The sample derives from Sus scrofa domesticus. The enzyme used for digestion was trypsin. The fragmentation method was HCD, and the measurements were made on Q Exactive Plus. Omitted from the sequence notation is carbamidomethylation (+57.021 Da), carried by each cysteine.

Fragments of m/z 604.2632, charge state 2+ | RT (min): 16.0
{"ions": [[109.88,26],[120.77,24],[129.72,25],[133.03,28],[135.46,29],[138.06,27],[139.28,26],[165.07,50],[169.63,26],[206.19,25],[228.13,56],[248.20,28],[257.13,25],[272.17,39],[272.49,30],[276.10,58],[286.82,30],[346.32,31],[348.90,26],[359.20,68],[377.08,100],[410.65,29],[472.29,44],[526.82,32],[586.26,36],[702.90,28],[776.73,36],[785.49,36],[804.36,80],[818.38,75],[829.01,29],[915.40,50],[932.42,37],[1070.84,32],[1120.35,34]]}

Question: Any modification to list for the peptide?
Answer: Yes, modified as follows: oxidation on M1.

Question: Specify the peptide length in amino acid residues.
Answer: It has 10 residues.

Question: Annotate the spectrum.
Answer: 272.17 y2, 359.20 y3, 472.29 y4, 804.36 y7, 932.42 y8, 276.10 b2, 915.40 y8-NH3

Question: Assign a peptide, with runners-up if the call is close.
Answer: M[Oxidation]QQGCDISPR
Reliability: near certain, 99%
Alternatives: none close

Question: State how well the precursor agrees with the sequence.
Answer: The calculated value is m/z 604.2633, and the resulting error is -0.2 ppm.

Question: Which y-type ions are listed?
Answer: y2, y3, y4, y7 and y8.

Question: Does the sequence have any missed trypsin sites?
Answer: It has none.

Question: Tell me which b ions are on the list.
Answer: b2.